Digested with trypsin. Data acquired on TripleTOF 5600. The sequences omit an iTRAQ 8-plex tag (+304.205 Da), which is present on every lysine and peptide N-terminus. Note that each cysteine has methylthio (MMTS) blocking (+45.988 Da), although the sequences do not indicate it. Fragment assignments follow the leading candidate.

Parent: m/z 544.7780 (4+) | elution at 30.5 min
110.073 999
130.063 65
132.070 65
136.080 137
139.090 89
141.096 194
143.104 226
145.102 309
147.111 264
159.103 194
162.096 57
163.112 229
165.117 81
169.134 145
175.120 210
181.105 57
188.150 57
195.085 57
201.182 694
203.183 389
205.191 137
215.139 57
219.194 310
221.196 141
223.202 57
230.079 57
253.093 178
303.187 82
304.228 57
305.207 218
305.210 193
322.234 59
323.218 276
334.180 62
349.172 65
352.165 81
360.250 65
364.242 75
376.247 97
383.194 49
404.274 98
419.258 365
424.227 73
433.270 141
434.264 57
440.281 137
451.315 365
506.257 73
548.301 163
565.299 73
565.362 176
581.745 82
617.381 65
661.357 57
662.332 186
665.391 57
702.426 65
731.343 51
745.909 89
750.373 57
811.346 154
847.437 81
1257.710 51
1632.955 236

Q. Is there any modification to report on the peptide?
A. No, there is none to report.

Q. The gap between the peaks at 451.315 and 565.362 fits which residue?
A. The residue matching the gap of 114.047 is asparagine (N), residue mass 114.043.

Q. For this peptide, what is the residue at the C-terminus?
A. Lysine [K].

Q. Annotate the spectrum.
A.
- 110.073: imm(H)
- 305.210: cleaved tag
- 433.270: b1
- 451.315: y1
- 548.301: b2
- 565.362: y2
- 581.745: b7++
- 662.332: b3
- 702.426: y3
- 811.346: b4

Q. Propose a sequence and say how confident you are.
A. QDNCVHDLQAHNK (0.99)

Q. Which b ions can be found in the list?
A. b1, b2, b3, b4 and b7.

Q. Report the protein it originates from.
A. F-box-like/WD repeat-containing protein TBL1XR1 (TBL1XR1, Q9BZK7), residues 380 to 392.

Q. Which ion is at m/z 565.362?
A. That's y2 at m/z 565.362, in other words the last 2 residues (NK), charge 1+.